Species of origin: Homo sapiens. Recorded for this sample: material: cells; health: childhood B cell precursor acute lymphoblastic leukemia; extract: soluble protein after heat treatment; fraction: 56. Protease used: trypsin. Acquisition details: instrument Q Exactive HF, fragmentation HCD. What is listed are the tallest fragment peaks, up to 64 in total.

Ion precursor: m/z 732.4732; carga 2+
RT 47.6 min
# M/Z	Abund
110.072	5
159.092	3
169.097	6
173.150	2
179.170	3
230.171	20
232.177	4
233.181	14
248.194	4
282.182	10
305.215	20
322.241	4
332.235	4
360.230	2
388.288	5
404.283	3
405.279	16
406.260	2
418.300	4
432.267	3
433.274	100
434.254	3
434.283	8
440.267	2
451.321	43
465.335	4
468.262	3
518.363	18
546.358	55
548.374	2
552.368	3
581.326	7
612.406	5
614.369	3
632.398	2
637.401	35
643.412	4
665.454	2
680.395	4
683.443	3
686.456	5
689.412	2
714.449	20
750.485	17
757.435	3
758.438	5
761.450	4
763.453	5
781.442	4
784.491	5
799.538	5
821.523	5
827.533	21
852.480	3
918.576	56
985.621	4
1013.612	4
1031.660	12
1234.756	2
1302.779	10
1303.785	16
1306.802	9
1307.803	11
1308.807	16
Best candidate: (tmtpro)-QLPALWK(tmtpro) (0.90)
Mods: a TMTpro tag on the N-terminus and a TMTpro tag on K7; Calculated mass: 1462.9157 Da; Mass error: +11.0 ppm; Matched intensity: 67%; Bonds covered: 6 of 6; Source protein: Deoxyribonuclease-2-alpha (DNASE2, O00115); Protein positions: 329-335; Cleavage: one end was not made by the enzyme
Peak identities: 159.09 = immonium W, 169.10 = internal-PA, 282.18 = internal-LPA, 305.22 = intact tag, 405.28 = a1, 433.27 = b1, 451.32 = y1, 468.26 = internal-PALW, 518.36 = a2, 546.36 = b2, 637.40 = y2, 643.41 = b3, 686.46 = a4, 714.45 = b4, 750.49 = y3, 799.54 = a5, 821.52 = y4, 827.53 = b5, 918.58 = y5, 985.62 = a6, 1013.61 = b6, 1031.66 = y6